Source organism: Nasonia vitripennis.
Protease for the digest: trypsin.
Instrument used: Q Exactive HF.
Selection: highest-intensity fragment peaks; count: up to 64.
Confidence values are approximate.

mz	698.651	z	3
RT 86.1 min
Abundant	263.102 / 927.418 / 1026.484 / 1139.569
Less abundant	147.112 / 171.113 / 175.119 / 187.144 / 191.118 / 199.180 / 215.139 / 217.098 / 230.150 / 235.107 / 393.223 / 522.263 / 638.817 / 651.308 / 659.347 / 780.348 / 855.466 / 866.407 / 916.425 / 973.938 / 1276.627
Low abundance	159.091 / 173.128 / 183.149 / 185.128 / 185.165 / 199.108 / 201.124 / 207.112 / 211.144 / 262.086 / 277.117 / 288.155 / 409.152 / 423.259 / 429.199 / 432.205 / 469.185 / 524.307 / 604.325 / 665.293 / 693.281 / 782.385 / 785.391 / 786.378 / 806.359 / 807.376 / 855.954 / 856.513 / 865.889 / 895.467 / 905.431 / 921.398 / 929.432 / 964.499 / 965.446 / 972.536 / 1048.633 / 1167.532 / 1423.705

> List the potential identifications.
FDTC[+57.0215]FFHLVFEEEFAR (confident, 99%)

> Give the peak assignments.
175.119 (y(1)); 393.223 (y(3)); 522.263 (y(4)); 651.308 (y(5)); 780.348 (y(6)); 927.418 (y(7)); 1026.484 (y(8)); 1139.569 (y(9)); 1276.627 (y(10)); 638.817 (y(10)²⁺); 1423.705 (y(11)); 916.425 (y(14)²⁺); 973.938 (y(15)²⁺); 263.102 (b(2)); 1167.532 (b(9)); 469.185 (b(7)-H2O²⁺); 235.107 (a(2)); 262.086 (int(TC[+57.0215])); 277.117 (int(FE)); 409.152 (int(TC[+57.0215]F))

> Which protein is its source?
Eukaryotic translation initiation factor 3 subunit I (A0A7M7T8S0), residues 266 to 281.

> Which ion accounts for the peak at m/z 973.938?
The peak at m/z 973.938 is assigned to y(15)²⁺, which represents the last 15 residues (DTCFFHLVFEEEFAR), charge 2+.

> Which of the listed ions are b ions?
b2 and b9.

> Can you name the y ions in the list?
y1, y3, y4, y5, y6, y7, y8, y9, y10, y11, y14 and y15.